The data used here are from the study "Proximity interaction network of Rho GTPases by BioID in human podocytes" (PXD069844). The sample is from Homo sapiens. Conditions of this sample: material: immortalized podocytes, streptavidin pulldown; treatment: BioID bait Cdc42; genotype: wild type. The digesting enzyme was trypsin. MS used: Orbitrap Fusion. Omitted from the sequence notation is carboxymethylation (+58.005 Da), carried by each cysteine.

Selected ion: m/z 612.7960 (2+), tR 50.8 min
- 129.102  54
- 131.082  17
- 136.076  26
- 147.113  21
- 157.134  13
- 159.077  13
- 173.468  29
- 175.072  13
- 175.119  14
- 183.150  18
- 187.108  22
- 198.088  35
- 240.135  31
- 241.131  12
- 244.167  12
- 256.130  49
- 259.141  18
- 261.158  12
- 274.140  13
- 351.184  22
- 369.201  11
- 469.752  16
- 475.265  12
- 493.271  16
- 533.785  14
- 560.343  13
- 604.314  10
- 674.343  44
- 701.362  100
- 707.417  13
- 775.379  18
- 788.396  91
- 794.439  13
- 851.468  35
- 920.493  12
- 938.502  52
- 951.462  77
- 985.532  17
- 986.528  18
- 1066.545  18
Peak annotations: 175.119 [y1]; 475.265 [y4]; 604.314 [y5]; 701.362 [y6]; 351.184 [y6^2]; 788.396 [y7]; 951.462 [y8]; 175.072 [b2]; 274.140 [b3]; 256.130 [b3-H2O]; 187.108 [int SV]; 136.076 [Y immonium]
Shortlist: {"SSVYSPESNVR": "99%"}
Modified residues: none; Error: -0.6 ppm; Source protein: Inositol hexakisphosphate and diphosphoinositol-pentakisphosphate kinase 2 (PPIP5K2, O43314); Observed mass: 1223.577 Da; Residues whose order the peaks leave open: S8-V10